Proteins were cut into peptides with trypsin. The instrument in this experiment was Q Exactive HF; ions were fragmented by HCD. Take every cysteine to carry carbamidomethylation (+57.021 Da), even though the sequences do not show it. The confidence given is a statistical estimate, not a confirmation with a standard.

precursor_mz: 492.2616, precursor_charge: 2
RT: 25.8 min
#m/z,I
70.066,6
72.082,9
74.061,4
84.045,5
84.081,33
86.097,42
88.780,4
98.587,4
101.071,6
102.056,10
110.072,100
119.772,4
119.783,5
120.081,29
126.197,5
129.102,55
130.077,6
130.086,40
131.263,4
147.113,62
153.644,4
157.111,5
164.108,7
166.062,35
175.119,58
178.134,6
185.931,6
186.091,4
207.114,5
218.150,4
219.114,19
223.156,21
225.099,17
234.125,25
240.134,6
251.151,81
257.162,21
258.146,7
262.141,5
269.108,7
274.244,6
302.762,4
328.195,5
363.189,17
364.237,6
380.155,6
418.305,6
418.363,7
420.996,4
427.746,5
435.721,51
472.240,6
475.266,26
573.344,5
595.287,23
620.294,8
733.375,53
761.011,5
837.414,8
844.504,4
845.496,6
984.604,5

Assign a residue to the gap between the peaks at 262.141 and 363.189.
The step is 101.048; threonine (T) has residue mass 101.048 and matches it.

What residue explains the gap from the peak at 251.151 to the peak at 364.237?
Between the peaks lies a gap of 113.086, matching leucine or isoleucine (L/I), for which the residue mass is 113.084.

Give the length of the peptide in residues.
A total of 8 residues.

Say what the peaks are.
{"110.072": "Imm-H", "251.151": "b2", "147.113": "y1", "129.102": "y1-H2O", "733.375": "y6", "435.721": "y7^2+", "86.097": "Imm-L/I", "130.086": "y1-NH3", "84.081": "Imm-K-NH3", "475.266": "b4-H2O", "223.156": "a2", "363.189": "y3", "102.056": "Imm-E", "837.414": "b7", "620.294": "y5", "101.071": "Imm-Q", "472.240": "int LEQT", "364.237": "b3", "84.045": "Imm-E-H2O", "262.141": "y2", "74.061": "Imm-T"}

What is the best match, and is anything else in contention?
* LHLEQTDK (confident)

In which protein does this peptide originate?
ADP-ribosylation factor GTPase activating protein 3, isoform H (ArfGAP3, A8JNX0), residues 136 to 143.